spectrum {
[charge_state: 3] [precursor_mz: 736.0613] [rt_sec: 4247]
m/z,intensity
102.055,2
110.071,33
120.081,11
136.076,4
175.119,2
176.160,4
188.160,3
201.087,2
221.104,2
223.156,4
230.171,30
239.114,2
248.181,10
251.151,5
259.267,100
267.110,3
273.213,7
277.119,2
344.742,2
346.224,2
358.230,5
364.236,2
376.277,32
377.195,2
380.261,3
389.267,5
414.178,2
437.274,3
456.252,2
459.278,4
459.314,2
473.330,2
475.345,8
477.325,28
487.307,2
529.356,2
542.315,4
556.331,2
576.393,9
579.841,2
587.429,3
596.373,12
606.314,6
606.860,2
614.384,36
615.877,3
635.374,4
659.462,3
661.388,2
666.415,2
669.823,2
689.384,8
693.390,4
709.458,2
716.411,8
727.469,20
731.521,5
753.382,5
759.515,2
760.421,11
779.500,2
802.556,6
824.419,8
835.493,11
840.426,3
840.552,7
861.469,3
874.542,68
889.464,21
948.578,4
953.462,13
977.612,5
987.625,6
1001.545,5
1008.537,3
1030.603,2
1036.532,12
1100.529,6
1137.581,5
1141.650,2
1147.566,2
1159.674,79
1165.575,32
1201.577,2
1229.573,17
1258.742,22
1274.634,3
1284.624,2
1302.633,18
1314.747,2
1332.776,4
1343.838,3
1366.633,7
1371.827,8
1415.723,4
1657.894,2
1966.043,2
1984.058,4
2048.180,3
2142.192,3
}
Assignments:
| m/z | ion |
|---|---|
| 376.277 | y1 |
| 477.325 | y2 |
| 614.384 | y3 |
| 727.469 | y4 |
| 364.236 | y4^2 |
| 840.552 | y5 |
| 977.612 | y6 |
| 358.230 | b1 |
| 459.278 | b2 |
| 606.314 | b3 |
| 753.382 | b4 |
| 824.419 | b5 |
| 953.462 | b6 |
| 1100.529 | b7 |
| 1229.573 | b8 |
| 1366.633 | b9 |
| 459.314 | y2-18 |
| 596.373 | y3-18 |
| 709.458 | y4-18 |
| 542.315 | b3-64 |
| 689.384 | b4-64 |
| 760.421 | b5-64 |
| 889.464 | b6-64 |
| 1036.532 | b7-64 |
| 1165.575 | b8-64 |
| 1302.633 | b9-64 |
| 1415.723 | b10-64 |
| 1201.577 | a8 |
| 414.178 | int FEH |
| 102.055 | immonium E |
| 110.071 | immonium H |
| 120.081 | immonium F |
| 230.171 | tag ion |
Best hit: [TMT6plex]-QTM[Oxidation]FAEFEHLIHTK[TMT6plex], probability 99%
Modified residues: a TMT 6/10/11-plex tag on the N-terminus, oxidation on M3 and a TMT 6/10/11-plex tag on K14
Molecular formula: C95[13C]8H158N22[15N]2O27S
Monoisotopic mass: 2205.1658 Da
Precursor mass error: -1.7 ppm
Intensity explained: 45%
Precursor neutral mass: 2205.162 Da
Residues the ladder does not order: none

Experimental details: The biological source of the sample is Bacillus subtilis PY79. The sample: strain: PY79; material: mature spores; extract: high pH reversed-phase peptide fraction; fraction: 5. The sample was digested using trypsin. Mass spectrometer used: Orbitrap Fusion.